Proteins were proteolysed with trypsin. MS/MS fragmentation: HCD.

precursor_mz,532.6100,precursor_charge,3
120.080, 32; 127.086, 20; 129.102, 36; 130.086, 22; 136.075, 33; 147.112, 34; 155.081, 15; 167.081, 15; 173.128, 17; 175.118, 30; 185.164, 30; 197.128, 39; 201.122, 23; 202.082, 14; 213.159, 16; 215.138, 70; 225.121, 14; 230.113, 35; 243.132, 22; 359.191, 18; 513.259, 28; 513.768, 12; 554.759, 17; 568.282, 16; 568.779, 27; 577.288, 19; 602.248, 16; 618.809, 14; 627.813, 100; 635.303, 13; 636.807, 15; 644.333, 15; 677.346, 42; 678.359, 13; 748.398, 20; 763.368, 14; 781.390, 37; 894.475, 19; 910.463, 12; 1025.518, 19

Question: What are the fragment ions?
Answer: {"y1-H2O": 129.102, "y1-NH3": 130.086, "y1": 147.112, "int. VT-CO": 173.128, "int. LV-CO": 185.164, "int. VT": 201.122, "int. LV": 213.159, "a2": 215.138, "b2-H2O": 225.121, "int. TQ": 230.113, "b2": 243.132, "y3": 359.191, "y8 2+": 513.259, "y9-H2O 2+": 568.282, "y9-NH3 2+": 568.779, "y9 2+": 577.288, "y10-H2O 2+": 618.809, "y10 2+": 627.813, "y5": 644.333, "y11 2+": 677.346, "y6": 781.390, "y7": 894.475, "y8": 1025.518}

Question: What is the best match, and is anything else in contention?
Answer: ELVTQMIHREPDK
P(correct): 0.99

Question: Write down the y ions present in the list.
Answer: y1, y3, y5, y6, y7, y8, y9, y10 and y11.

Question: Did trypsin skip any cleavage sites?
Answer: 1 missed, following R9.

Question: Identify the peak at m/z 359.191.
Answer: What appears at m/z 359.191 is y3, namely the last 3 residues (PDK), charge 1+.